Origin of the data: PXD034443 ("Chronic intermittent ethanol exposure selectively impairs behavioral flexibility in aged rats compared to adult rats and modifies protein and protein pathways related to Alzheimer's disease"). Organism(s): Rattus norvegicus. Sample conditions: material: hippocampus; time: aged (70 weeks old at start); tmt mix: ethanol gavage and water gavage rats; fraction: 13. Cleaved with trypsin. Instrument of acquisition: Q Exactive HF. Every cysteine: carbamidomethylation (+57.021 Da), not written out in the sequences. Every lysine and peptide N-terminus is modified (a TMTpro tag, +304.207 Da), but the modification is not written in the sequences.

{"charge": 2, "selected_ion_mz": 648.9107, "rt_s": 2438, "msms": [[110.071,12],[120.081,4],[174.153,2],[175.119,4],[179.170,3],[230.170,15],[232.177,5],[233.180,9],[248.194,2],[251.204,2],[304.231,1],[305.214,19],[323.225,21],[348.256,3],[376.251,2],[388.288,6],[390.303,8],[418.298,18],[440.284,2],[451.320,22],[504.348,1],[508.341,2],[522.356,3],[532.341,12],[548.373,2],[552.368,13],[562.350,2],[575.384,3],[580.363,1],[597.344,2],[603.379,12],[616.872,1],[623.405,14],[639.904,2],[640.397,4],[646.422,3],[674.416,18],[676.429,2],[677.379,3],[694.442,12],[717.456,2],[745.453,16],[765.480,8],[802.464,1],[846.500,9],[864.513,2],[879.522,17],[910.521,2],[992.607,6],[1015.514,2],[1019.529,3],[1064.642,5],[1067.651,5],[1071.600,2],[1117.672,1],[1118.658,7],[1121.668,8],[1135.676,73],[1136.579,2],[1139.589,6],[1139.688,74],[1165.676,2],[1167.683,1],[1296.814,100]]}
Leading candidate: LNAAATK, very strong
PTMs: only the fixed ones
Cleavages seen: 6 of 6
Source protein: Centrosomal protein of 97 kDa (Cep97, D4AC95)
Location: 543-549
Protein's organism: Rattus norvegicus
Residues the ladder does not order: none
Fragment assignments:
m/z 305.214: intact tag
m/z 390.303: a(1)
m/z 418.298: b(1)
m/z 451.320: y(1)
m/z 504.348: a(2)
m/z 532.341: b(2)
m/z 552.368: y(2)
m/z 575.384: a(3)
m/z 603.379: b(3)
m/z 623.405: y(3)
m/z 639.904: p-H2O(2+)
m/z 640.397: p-NH3(2+)
m/z 646.422: a(4)
m/z 674.416: b(4)
m/z 676.429: y(4)-H2O
m/z 694.442: y(4)
m/z 717.456: a(5)
m/z 745.453: b(5)
m/z 765.480: y(5)
m/z 846.500: b(6)
m/z 879.522: y(6)
m/z 1296.814: p